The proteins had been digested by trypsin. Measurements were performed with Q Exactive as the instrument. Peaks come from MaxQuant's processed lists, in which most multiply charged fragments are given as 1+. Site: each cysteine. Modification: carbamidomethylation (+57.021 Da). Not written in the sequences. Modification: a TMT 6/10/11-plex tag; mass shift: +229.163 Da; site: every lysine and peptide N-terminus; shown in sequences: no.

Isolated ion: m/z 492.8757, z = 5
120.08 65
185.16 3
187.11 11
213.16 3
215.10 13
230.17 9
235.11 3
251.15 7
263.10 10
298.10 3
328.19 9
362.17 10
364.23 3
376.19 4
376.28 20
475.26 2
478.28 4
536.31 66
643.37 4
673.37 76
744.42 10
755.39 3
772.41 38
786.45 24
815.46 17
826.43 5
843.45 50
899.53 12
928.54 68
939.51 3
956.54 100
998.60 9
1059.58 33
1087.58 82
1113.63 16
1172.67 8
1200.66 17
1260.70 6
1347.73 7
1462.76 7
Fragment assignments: y(1) at 376.28, y(2) at 536.31, y(3) at 673.37, y(4) at 786.45, y(5) at 899.53, y(6) at 998.60, y(7) at 1113.63, y(8) at 1260.70, b(3) at 643.37, b(4) at 772.41, b(5) at 843.45, b(6) at 956.54, b(7) at 1087.58, b(8) at 1200.66, b(9) at 1347.73, b(10) at 1462.76, b(4)-NH3 at 755.39, b(5)-NH3 at 826.43, b(6)-NH3 at 939.51, a(4) at 744.42, a(5) at 815.46, a(6) at 928.54, a(7) at 1059.58, a(8) at 1172.67, internal VL-CO at 185.16, internal DV-CO at 187.11, internal VL at 213.16, internal DV at 215.10, internal FD-CO at 235.11, internal IH at 251.15, internal FD at 263.10, internal HC at 298.10, internal DVL at 328.19, internal FDV at 362.17, internal LIH at 364.23, internal LFD at 376.19, internal LFDV at 475.26, immonium F at 120.08, tag ion at 230.17
Leading candidate: QRQ[Deamidated]EALMLFDVLIHCK
Confidence: 90%
Close rivals: QR[Deamidated]QEALMLFDVLIHCK (prob. 5%)
Mods: deamidation on Q3; Formula: C104[13C]8H184N26[15N]2O29S2; Calculated mass: 2459.3435 Da; Precursor error: -0.5 ppm; Cleavages seen: 13 of 15